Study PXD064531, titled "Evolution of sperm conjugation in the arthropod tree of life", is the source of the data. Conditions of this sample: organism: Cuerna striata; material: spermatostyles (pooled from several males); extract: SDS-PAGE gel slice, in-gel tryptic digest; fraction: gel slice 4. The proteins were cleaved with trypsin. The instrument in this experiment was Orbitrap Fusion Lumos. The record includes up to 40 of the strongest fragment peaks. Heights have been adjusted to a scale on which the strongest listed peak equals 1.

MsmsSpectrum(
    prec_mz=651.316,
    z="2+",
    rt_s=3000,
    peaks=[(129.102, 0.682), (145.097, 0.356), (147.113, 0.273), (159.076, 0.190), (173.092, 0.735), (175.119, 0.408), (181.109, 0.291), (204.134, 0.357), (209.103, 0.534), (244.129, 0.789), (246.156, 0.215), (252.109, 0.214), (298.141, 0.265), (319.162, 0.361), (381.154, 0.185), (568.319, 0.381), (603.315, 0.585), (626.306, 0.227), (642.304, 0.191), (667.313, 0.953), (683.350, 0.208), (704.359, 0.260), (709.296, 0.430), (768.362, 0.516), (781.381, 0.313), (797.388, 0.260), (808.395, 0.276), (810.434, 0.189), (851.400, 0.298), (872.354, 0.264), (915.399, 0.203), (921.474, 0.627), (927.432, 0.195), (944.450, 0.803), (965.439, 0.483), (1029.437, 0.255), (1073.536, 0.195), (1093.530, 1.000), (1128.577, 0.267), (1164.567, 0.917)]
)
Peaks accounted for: y1 at 175.12 | y7 at 808.40 | y8 at 921.47 | y10 at 1093.53 | y11 at 1164.57 | b2 at 209.10 | b4 at 381.15 | a2 at 181.11 | precursor-H2O^2 at 642.30
Candidates, best first:
#1 HAGDLGNIYADR | 0.90
PTMs: none
Chemical formula: C55H84N18O19
Calculated mass: 1300.6160 Da
Share of listed intensity explained: 27%
Measured neutral mass: 1300.617 Da